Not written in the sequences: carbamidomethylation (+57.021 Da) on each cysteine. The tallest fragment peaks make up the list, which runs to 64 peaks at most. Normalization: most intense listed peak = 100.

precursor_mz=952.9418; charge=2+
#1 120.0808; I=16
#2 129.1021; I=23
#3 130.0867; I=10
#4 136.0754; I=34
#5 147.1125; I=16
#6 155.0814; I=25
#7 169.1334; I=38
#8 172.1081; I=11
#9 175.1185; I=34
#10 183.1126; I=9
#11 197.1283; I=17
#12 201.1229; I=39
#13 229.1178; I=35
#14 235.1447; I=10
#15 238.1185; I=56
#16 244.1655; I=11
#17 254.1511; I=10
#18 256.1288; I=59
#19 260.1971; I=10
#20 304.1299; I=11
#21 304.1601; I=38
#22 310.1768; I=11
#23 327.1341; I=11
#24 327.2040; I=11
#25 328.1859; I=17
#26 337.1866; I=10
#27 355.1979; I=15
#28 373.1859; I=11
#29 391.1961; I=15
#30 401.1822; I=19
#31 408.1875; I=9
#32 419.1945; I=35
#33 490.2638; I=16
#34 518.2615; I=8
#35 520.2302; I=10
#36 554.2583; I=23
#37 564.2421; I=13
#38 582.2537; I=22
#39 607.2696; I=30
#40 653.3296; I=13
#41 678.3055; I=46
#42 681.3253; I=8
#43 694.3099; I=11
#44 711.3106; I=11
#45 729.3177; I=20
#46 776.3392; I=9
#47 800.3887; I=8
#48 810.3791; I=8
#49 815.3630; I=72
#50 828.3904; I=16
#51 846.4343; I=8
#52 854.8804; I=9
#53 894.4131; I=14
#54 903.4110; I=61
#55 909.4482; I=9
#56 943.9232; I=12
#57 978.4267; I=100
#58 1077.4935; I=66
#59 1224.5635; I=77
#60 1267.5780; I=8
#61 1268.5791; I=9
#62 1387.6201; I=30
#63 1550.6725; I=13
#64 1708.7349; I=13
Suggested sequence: VPGTYYFVYHASSEER (very strong, 99%)
Mods: none; Molecular formula: C88H121N21O27; Precursor mass error: -2.6 ppm; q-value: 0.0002
Annotation: 978.4267 [y8], 1224.5635 [y10], 815.3630 [y7], 1077.4935 [y9], 903.4110 [y15 2+], 256.1288 [internal-PGT], 238.1185 [internal-PGT-H2O], 678.3055 [y6], 304.1601 [y2], 169.1334 [a2], 419.1945 [internal-PGTY], 136.0754 [immonium Y], 175.1185 [y1], 1387.6201 [y11], 607.2696 [y5], 155.0814 [internal-PG], 582.2537 [internal-PGTYY], 197.1283 [b2], 828.3904 [b7], 490.2638 [a5], 120.0808 [immonium F], 355.1979 [b4], 894.4131 [y15-H2O 2+], 1708.7349 [y14], 653.3296 [a6], 1550.6725 [y12], 943.9232 [parent-H2O 2+], 694.3099 [y11 2+], 327.2040 [a4], 327.1341 [internal-YY], 520.2302 [y4], 254.1511 [b3], 337.1866 [b4-H2O], 909.4482 [b8-H2O], 854.8804 [y14 2+], 810.3791 [b7-H2O], 518.2615 [b5], 681.3253 [b6]

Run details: In terms of species, the sample is from Salmo salar. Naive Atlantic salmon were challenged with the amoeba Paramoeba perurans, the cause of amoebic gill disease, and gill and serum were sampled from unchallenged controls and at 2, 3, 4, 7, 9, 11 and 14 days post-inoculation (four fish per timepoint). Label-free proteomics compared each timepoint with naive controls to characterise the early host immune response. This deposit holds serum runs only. Conditions of this sample: material: blood serum. The enzyme used for digestion was trypsin. Instrument used: Q Exactive. Fragmentation used: HCD.